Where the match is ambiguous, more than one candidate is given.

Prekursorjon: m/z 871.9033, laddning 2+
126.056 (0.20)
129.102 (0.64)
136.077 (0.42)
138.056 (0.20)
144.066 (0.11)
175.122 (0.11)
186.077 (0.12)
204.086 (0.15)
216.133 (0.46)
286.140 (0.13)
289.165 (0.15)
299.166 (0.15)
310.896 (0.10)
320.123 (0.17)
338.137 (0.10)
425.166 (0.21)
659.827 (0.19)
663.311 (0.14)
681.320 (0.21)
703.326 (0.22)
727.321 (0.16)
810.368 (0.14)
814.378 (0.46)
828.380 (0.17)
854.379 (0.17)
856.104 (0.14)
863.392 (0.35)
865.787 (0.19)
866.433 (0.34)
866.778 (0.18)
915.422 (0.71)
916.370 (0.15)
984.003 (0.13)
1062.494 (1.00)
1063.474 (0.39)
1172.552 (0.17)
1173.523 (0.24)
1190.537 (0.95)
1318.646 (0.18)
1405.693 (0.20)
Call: SSYSKQFTSSTSYNR
How sure: almost certain, 99%
Competing matches: none in contention
Formula: C74H111N21O28
Mass error: +0.7 ppm
Share of listed intensity explained: 66%
Cleavages seen: 8 of 14
Source protein: Fibrinogen alpha chain (FGA, P02671)
Residues: 577-591
Residues the ladder does not order: S1-Y3, S9-Y13
Fragment matches: 175.122 is y1; 289.165 is y2; 814.378 is y7; 915.422 is y8; 1062.494 is y9; 1190.537 is y10; 1318.646 is y11; 659.827 is y11^2; 1405.693 is y12; 703.326 is y12^2; 338.137 is b3; 425.166 is b4; 681.320 is b6; 828.380 is b7; 1172.552 is y10-H2O; 1173.523 is y10-NH3; 320.123 is b3-H2O; 663.311 is b6-H2O; 810.368 is b7-H2O; 863.392 is parent-NH3^2; 216.133 is internal SK; 136.077 is imm Y

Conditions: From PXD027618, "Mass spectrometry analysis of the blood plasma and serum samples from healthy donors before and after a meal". The sample material stems from Homo sapiens. Conditions of this sample: material: blood serum; clinical group: healthy; extract: endogenous peptides (below 10 kDa ultrafiltrate, C18 desalted). Enzyme field: none; sample not digested. The mass spectrometer used for acquisition was Q Exactive HF.